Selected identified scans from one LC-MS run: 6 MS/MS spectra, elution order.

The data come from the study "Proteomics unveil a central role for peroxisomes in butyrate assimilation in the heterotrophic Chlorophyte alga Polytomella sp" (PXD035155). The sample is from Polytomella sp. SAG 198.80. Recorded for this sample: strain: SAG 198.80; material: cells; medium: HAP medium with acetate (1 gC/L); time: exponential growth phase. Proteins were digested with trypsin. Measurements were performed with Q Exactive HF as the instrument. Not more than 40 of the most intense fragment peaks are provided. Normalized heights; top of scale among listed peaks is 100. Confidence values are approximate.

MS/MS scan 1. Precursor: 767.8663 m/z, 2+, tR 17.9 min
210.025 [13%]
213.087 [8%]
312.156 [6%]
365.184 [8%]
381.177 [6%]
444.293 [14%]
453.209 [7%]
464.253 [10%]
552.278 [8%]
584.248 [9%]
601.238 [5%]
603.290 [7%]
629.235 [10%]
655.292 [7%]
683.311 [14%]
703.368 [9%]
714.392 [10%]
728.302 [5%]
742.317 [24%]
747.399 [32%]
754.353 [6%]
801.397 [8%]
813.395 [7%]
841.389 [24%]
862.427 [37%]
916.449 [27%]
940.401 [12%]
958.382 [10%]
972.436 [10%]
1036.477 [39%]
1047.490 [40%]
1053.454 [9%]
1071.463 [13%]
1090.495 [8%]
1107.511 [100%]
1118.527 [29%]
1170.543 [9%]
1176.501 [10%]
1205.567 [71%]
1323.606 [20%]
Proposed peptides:
- ETVSAMSDHIVMSK, probability 99%
Modified residues: none
Backbone bonds with an ion: 8 of 13
Neutral mass: 1533.718 Da
Assignments: b2-H2O (213.09) | b3-H2O (312.16) | y3 (365.18) | SDHI internal (453.21) | y4 (464.25) | y11^2 (603.29) | y6 (714.39) | y8 (916.45) | b9 (958.38) | y9 (1047.49) | b10-H2O (1053.45) | b10 (1071.46) | y10 (1118.53) | b11 (1170.54) | y11 (1205.57)

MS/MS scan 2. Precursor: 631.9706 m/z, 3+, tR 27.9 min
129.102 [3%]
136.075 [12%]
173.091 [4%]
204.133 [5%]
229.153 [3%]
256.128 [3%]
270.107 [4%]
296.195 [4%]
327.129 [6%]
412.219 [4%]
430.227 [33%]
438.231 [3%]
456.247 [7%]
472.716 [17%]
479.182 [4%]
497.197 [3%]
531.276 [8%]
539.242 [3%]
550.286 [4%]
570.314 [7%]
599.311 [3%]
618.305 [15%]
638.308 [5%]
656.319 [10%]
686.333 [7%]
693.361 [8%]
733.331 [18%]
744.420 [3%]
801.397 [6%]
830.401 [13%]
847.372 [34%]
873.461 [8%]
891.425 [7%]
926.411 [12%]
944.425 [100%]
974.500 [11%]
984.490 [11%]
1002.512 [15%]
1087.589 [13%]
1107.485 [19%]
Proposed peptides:
- AESISSVLYPNDSTPEGK, probability 90%
Modified residues: none
Backbone bonds with an ion: 8 of 17
Neutral mass: 1892.890 Da
Assignments: y1-H2O (129.10) | imm(Y) (136.08) | a2 (173.09) | y2 (204.13) | b3-H2O (270.11) | PND internal (327.13) | y4-H2O (412.22) | y4 (430.23) | y9^2 (472.72) | y5 (531.28) | y6 (618.31) | b7-H2O (656.32) | y7 (733.33) | y8 (847.37) | y9-H2O (926.41) | y9 (944.43) | y10 (1107.49)

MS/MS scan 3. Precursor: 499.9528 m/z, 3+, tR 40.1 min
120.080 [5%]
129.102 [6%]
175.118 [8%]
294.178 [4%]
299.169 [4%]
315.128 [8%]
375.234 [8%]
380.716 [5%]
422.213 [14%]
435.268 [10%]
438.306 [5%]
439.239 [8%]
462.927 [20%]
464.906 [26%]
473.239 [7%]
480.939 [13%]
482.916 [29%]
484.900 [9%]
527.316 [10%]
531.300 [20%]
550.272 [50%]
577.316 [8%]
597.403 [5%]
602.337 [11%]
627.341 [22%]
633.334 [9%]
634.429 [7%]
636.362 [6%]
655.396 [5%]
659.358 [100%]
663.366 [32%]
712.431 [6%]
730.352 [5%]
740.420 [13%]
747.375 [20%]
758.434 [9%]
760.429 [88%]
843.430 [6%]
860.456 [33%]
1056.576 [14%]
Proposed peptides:
- NVKIGDIVGAGWIR, probability 90%
Modified residues: none
Backbone bonds with an ion: 6 of 13
Neutral mass: 1496.837 Da
Assignments: y1 (175.12) | y4 (531.30) | y5 (602.34) | b6 (627.34) | y6 (659.36) | a7 (712.43) | b7 (740.42)
Likely also present: HNVAQLAPLDFIR (3+), giving b4 (422.21) | y3 (435.27) | b5 (550.27) | y6 (760.43)

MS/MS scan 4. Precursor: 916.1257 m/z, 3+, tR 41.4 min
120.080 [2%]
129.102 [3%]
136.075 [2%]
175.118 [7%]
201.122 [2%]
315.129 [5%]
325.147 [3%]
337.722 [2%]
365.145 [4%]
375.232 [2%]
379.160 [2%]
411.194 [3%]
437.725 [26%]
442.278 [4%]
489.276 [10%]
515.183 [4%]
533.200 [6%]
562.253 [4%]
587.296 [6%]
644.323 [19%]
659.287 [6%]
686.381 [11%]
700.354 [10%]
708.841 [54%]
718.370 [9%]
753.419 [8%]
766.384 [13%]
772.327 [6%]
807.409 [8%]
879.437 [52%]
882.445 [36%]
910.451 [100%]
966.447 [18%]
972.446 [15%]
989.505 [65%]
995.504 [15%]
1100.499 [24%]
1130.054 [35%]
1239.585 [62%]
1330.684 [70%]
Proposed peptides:
- RAAELYGLDILDEGIQDNRDNVTR, probability 90%
Modified residues: none
Backbone bonds with an ion: 7 of 23
Neutral mass: 2745.355 Da
Assignments: imm(Y) (136.08) | y1 (175.12) | VT internal (201.12) | y3 (375.23) | b4-NH3 (411.19) | y7^2 (437.73) | y4 (489.28) | y11^2 (644.32) | y12^2 (708.84) | y15^2 (879.44) | precursor-NH3^3 (910.45) | y8-NH3 (972.45) | b9 (989.51) | y9-NH3 (1100.50) | b12 (1330.68)

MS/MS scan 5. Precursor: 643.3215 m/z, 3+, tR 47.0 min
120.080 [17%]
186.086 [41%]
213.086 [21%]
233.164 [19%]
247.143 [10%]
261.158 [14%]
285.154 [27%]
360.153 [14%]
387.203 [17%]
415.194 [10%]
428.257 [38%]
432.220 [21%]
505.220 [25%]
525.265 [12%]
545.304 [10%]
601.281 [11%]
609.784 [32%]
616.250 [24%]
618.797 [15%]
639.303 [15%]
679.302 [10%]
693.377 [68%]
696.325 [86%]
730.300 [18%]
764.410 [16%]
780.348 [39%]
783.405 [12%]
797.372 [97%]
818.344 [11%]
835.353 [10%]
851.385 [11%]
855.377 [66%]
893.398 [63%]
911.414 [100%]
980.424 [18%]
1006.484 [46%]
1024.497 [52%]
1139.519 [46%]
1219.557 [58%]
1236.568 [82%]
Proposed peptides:
- ANVFIFPDLNTGNNTYK, probability 99%
Modified residues: none
Backbone bonds with an ion: 12 of 16
Neutral mass: 1926.943 Da
Assignments: imm(F) (120.08) | b2 (186.09) | PD internal (213.09) | FI-CO internal (233.16) | VF internal (247.14) | FI internal (261.16) | b3 (285.15) | FPD internal (360.15) | b4-NH3 (415.19) | b4 (432.22) | y4 (525.27) | b5 (545.30) | y11-H2O^2 (609.78) | y11^2 (618.80) | y5 (639.30) | y6-NH3 (679.30) | y6 (696.33) | y7-NH3 (780.35) | y7 (797.37) | y8-H2O (893.40) | y8 (911.41) | y9-H2O (1006.48) | y9 (1024.50) | y10 (1139.52) | y11-NH3 (1219.56) | y11 (1236.57)

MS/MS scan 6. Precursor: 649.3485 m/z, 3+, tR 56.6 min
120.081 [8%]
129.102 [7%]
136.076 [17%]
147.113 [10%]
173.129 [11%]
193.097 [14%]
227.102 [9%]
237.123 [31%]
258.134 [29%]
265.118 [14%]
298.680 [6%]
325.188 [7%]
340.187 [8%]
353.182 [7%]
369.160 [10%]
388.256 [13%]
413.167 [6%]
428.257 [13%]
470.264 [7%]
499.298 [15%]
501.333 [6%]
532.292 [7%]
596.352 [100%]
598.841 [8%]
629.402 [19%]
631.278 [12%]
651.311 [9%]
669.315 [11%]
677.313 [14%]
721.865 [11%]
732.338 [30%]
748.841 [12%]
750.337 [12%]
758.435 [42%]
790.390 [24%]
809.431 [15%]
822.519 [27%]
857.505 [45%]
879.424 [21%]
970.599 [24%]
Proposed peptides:
- TYVGPMTPELVEQILQK, probability 99%
Modified residues: none
Backbone bonds with an ion: 9 of 16
Neutral mass: 1945.024 Da
Assignments: y1-H2O (129.10) | imm(Y) (136.08) | y1 (147.11) | a2 (237.12) | b2 (265.12) | PEL internal (340.19) | y3 (388.26) | y4 (501.33) | y10^2 (598.84) | y5 (629.40) | b7-H2O (732.34) | b7 (750.34) | y6 (758.44) | y7 (857.51) | y8 (970.60)